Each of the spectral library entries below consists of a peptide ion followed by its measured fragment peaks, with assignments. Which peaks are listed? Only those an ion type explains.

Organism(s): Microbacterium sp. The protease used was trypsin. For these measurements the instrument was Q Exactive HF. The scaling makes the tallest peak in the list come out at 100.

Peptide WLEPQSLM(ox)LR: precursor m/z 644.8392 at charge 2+
[101.072,4] imm. Q
[102.055,2] imm. E
[159.092,38] imm. W
[175.119,12] y1
[226.119,9] internal-PQ
[272.175,100] a2
[288.204,4] y2
[300.170,43] b2
[371.240,2] y3-64
[401.220,1] a3
[429.213,12] b3
[430.738,4] y7^2
[435.237,7] y3
[484.326,1] y4-64
[548.322,5] y4
[571.356,6] y5-64
[635.352,15] y5
[699.416,2] y6-64
[746.384,3] y6-17
[763.419,7] y6
[796.467,66] y7-64
[860.465,72] y7
[925.511,26] y8-64
[971.498,4] y8-18
[989.507,25] y8
[1038.592,7] y9-64
[1102.597,7] y9
Chance of being right: 99%

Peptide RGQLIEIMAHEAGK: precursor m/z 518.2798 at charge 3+
[110.072,41] imm. H
[129.102,32] y1-18
[130.086,12] y1-17
[147.112,14] y1
[204.134,8] y2
[209.103,8] internal-AH
[215.139,13] internal-IE-28
[239.113,4] internal-HE-28
[243.133,3] internal-IE
[249.098,2] internal-HE-18
[267.109,15] internal-HE
[275.170,16] y3
[320.134,3] internal-AHE-18
[338.145,19] internal-AHE
[340.143,7] internal-MAH
[342.187,41] b3
[386.202,8] y4-18
[395.167,3] internal-HEAG
[404.215,17] y4
[409.181,8] internal-AHEA
[427.277,30] a4
[455.272,100] b4
[469.184,9] internal-MAHE
[540.359,15] a5
[541.275,25] y5
[568.357,36] b5
[612.310,43] y6
[669.407,15] a6
[697.399,93] b6
[743.349,43] y7
[782.483,4] a7
[810.484,28] b7
[856.433,19] y8
[941.525,4] b8
[984.562,4] a9
[985.478,22] y9
[1012.560,14] b9
Chance of being right: 99%

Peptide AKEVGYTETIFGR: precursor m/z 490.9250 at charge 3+
[102.056,30] imm. E
[120.081,72] imm. F
[129.113,4] imm. R
[136.076,72] imm. Y
[158.093,11] y1-17
[175.119,42] y1
[177.102,15] internal-FG-28
[183.113,21] b2-17
[187.144,25] internal-TI-28
[197.128,4] internal-TI-18
[200.139,36] b2
[201.124,14] internal-EV-28
[203.102,10] internal-TE-28
[205.098,10] internal-FG
[213.087,5] internal-TE-18
[215.114,10] y2-17
[215.138,4] internal-TI
[229.117,4] internal-EV
[231.098,10] internal-TE
[232.141,27] y2
[329.183,6] b3
[362.183,12] y3-17
[379.209,100] y3
[428.253,5] b4
[593.343,50] y5
[648.338,4] b6
[704.373,5] y6-18
[722.384,16] y6
[805.426,4] y7-18
Chance of being right: 99%

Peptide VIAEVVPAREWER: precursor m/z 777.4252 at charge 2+
[175.119,100] y1
[185.165,56] a2
[201.087,9] internal-AE
[213.159,34] b2
[284.196,8] b3
[300.154,11] internal-AEV
[399.226,6] internal-AEVV
[413.240,25] b4
[512.307,12] b5
[926.440,22] y7-17
[927.446,23] y7-17 M+1
[1064.605,7] b10
Chance of being right: 99%

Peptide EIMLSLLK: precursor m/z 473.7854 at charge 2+
[84.045,11] imm. E-18
[84.081,15] imm. K-17
[86.097,100] imm. L/I
[102.055,9] a1
[104.053,98] imm. M
[129.102,18] y1-18
[130.086,13] y1-17
[147.113,32] y1
[173.128,3] internal-LS-28
[201.123,19] internal-LS
[215.139,65] a2
[217.137,15] internal-IM-28
[225.123,3] b2-18
[242.187,3] y2-18
[243.133,11] b2
[245.131,4] internal-IM
[260.196,29] y2
[296.197,5] internal-LSL-18
[314.152,10] internal-MLS-18
[314.207,9] internal-LSL
[332.163,11] internal-MLS
[356.163,12] b3-18
[373.280,11] y3
[445.245,3] internal-IMLS
[460.312,52] y4
[555.386,4] y5-18
[573.396,38] y5
[704.438,37] y6
Chance of being right: 99%